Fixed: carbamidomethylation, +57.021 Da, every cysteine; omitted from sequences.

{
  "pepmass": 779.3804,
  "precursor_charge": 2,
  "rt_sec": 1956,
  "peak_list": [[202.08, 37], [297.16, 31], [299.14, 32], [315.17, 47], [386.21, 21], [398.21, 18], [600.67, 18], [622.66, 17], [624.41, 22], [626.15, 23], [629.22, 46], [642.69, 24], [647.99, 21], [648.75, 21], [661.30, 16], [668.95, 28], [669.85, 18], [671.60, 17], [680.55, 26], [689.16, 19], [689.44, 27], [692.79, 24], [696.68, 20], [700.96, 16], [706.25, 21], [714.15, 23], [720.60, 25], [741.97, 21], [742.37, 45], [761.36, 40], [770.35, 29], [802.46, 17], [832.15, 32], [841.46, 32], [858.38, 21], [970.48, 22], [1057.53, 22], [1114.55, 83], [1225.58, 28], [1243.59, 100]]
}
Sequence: NSIEGSEVLNENPR 0.90
Modified residues: none | Chemical formula: C63H104N20O26 | Theoretical neutral mass: 1556.7431 Da | Cleavages seen: 5 of 13 | Neutral mass: 1556.746 Da | Stretches of unproven order: N1-S2, S6-E7, V8-R14
Annotation: 202.08 -> b2; 297.16 -> b3-18; 315.17 -> b3; 841.46 -> y7; 1057.53 -> y9; 1114.55 -> y10; 1225.58 -> y11-18; 1243.59 -> y11

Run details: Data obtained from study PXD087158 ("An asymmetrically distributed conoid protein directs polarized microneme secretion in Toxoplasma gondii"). Species of origin: Toxoplasma gondii ME49. Conditions of this sample: extract: streptavidin enrichment of biotinylated proteins, in-gel tryptic digest. Cleavage enzyme: trypsin.